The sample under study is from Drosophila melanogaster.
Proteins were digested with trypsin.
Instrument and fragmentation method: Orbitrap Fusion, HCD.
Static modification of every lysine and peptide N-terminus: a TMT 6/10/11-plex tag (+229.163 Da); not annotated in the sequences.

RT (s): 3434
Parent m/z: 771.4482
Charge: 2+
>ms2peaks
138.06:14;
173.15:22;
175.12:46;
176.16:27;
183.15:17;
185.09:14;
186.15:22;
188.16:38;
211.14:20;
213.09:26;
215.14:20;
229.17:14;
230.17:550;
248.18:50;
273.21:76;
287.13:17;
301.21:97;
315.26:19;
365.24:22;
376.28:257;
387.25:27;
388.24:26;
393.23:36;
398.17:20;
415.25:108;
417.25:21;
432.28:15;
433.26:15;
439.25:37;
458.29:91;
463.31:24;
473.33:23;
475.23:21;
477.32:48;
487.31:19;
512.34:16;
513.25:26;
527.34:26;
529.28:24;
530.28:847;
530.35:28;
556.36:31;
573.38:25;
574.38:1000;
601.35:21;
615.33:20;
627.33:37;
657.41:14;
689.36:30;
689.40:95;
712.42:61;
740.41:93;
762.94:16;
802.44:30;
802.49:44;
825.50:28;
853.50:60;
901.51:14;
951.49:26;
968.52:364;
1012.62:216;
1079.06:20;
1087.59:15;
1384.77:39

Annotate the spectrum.
376.28 y1 +K; 477.32 y2 +T; 574.38 y3 +P; 689.40 y4 +D; 802.49 y5 +L; 458.29 y6(2+) +L; 1012.62 y7 +P; 301.21 b1 +A; 415.25 b2 +N; 530.28 b3 +D; 627.33 b4 +P; 740.41 b5 +L; 853.50 b6 +L; 968.52 b7 +D; 556.36 y3-H2O; 393.23 y5-NH3(2+); 513.25 b3-NH3; 951.49 b7-NH3; 273.21 a1; 387.25 a2; 712.42 a5; 825.50 a6; 762.94 parent-NH3(2+); 183.15 int PL-CO; 185.09 int DP-CO; 211.14 int PL; 213.09 int DP; 439.25 int DPLL; 230.17 tag ion

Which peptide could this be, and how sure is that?
1. ANDPLLDPTK (99%)

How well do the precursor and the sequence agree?
That is an error of -3.1 ppm, since the calculated m/z is 771.4506.

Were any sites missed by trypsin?
It has none.

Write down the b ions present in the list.
b1, b2, b3, b4, b5, b6 and b7.